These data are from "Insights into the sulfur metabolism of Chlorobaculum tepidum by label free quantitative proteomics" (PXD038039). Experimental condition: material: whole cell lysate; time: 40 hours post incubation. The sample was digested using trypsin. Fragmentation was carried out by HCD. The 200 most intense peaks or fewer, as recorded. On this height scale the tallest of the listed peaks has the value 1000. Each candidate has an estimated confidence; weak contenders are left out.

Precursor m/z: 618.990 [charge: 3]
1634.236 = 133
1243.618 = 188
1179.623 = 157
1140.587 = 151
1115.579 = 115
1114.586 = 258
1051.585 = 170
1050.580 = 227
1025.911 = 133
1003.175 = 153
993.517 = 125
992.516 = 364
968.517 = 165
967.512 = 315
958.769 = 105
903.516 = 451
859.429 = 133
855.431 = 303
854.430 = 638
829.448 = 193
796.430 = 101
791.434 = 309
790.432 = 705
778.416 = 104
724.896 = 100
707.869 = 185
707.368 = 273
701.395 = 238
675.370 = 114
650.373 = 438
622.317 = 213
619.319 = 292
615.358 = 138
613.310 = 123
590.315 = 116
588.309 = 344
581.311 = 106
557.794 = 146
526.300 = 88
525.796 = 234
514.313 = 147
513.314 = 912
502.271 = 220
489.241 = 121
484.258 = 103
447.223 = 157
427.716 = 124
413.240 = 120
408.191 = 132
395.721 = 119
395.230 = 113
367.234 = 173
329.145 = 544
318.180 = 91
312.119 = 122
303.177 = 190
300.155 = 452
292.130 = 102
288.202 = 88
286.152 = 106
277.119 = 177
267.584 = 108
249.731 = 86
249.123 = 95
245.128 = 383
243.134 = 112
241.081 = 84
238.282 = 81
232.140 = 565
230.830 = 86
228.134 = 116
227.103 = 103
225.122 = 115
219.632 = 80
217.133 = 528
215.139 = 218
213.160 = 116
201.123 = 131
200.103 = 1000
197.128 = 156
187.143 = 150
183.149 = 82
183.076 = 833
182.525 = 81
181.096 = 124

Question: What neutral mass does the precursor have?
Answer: Take the m/z, subtract 1.00728, multiply what remains by 3, and you get 1853.948 Da.

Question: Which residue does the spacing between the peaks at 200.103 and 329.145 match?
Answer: Subtraction gives 129.042, which matches the residue mass of glutamate (E) (129.043).

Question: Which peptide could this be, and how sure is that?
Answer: AQELGIEFIGM[Oxidation]HPIAGR
Confidence: confident, 99%
Close rivals: none

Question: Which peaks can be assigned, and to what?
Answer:
- b2, 200.103
- y5, 513.314
- b2-17, 183.076
- y8-64, 790.432
- y8, 854.430
- y2, 232.140
- b3, 329.145
- int ELG, 300.155
- y9-64, 903.516
- y6, 650.373
- y9, 967.512
- y8-64 iso1, 791.434
- y8 iso1, 855.431
- y13(2+), 707.368
- y10, 1114.586
- y10-64(2+), 525.796
- y10-64, 1050.580
- int EL-28, 215.139
- y11(2+), 622.317
- y3, 303.177
- y11, 1243.618
- y13(2+) iso1, 707.869
- int EF, 277.119
- y10-64 iso1, 1051.585
- y9 iso1, 968.517
- int GIEF, 447.223
- y11-64, 1179.623
- y5 iso1, 514.313
- y10(2+), 557.794
- y8(2+), 427.716
- precursor-17(3+), 613.310
- b3-17, 312.119
- int ELGI, 413.240
- y8-64(2+), 395.721
- y11-64(2+), 590.315
- int EL-18, 225.122
- y13-64(2+), 675.370
- int EL, 243.134
- y3-17, 286.152
- y9(2+), 484.258
- int EF-28, 249.123
- int FIG, 318.180
- y10-64(2+) iso1, 526.300